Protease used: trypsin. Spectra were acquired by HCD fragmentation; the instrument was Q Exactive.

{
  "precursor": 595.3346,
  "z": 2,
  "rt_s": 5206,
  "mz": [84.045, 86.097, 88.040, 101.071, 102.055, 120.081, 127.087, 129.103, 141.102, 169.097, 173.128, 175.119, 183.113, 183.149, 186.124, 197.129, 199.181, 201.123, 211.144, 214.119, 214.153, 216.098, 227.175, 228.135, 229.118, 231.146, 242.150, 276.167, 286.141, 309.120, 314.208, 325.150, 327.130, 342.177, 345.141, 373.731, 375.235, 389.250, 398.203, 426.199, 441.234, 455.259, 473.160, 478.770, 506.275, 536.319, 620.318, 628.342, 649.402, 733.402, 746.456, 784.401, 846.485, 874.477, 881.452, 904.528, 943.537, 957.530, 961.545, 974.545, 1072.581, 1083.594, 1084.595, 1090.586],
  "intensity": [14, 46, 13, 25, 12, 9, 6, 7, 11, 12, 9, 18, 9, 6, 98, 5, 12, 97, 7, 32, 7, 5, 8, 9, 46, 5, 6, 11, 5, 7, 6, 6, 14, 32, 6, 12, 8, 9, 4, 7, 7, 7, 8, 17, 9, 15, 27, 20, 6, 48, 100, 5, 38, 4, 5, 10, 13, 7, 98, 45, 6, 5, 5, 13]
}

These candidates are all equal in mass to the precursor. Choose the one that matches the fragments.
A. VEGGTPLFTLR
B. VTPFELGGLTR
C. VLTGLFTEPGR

(A)

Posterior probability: 99%
Fragment ions: 175.119 = y1; 389.250 = y3; 536.319 = y4; 649.402 = y5; 746.456 = y6; 373.731 = y6++; 904.528 = y8; 961.545 = y9; 1090.586 = y10; 229.118 = b2; 286.141 = b3; 943.537 = y9-H2O; 1072.581 = y10-H2O; 325.150 = b4-H2O; 426.199 = b5-H2O; 201.123 = a2; 183.149 = int. PL-CO; 211.144 = int. PL; 216.098 = int. GGT; 345.141 = int. EGGT; 84.045 = E-H2O immonium; 86.097 = L/I immonium; 102.055 = E immonium; 120.081 = F immonium